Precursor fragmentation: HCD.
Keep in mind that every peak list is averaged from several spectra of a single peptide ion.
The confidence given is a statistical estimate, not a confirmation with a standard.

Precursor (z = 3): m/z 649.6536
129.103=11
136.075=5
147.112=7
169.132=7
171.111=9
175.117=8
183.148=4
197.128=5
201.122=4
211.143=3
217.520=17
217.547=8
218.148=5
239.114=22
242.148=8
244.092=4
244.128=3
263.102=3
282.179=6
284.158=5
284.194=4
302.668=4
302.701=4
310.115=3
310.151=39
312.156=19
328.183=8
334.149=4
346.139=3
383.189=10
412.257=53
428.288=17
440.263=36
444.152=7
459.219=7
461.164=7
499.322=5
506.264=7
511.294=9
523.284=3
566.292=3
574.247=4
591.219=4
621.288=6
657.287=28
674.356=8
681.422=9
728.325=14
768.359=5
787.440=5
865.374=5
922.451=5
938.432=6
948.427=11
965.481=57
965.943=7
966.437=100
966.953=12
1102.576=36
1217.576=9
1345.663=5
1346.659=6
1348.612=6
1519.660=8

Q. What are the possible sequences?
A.
  VALQGNM(ox)DPSMLYAPPAR - probable

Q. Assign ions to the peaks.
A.
m/z 175.117: y1+ +R
m/z 440.263: y4+ +PPA
m/z 511.294: y5+ +A
m/z 674.356: y6+ +Y
m/z 787.440: y7+ +L
m/z 1102.576: y10+ +PSM
m/z 1217.576: y11+ +D
m/z 171.111: b2+ +VA
m/z 284.194: b3+ +L
m/z 412.257: b4+ +Q
m/z 566.292: b6-NH3+
m/z 136.075: Imm-Y

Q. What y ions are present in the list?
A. y1, y4, y5, y6, y7, y10 and y11.

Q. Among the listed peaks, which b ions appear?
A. b2, b3 and b4.

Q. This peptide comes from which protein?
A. Uroporphyrinogen decarboxylase (hemE, P29680), residues 286 to 303.

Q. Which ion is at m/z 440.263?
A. The ion y4+ accounts for m/z 440.263: the last 4 residues (PPAR), charge 1+.